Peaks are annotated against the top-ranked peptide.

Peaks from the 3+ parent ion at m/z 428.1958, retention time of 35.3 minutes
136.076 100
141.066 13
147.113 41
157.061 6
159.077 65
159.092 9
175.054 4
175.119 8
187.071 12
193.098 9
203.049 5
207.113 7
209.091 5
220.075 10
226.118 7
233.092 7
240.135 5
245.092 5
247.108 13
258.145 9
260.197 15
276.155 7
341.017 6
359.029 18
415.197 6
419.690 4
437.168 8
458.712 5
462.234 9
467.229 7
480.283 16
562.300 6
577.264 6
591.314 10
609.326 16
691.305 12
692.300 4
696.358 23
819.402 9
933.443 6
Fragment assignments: 136.08: immonium Y, 159.08: a2, 147.11: y1, 187.07: b2, 691.31: y5, 159.09: immonium W, 819.40: y6, 462.23: y3, 258.15: y2-H2O, 467.23: y7^2, 276.16: y2, 577.26: y4, 933.44: y7, 458.71: y7-NH3^2
Putative peptide: DAYNKNDWEK [99%]
Molecular formula: C56H79N15O20
Calculated monoisotopic mass: 1281.5626 Da
Bonds covered: 8 of 9
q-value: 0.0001
Source protein: Leprecan-like alpha-helical domain-containing protein (A0A8R2DP18)
Measured neutral mass: 1281.566 Da

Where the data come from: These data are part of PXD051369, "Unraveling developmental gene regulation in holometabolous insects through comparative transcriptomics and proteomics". Sample organism: Bombyx mori. Recorded for this sample: material: whole animal; time: egg, freshly laid (white); stage: egg. The digest was prepared with trypsin. Acquired on Orbitrap Exploris 480 with HCD.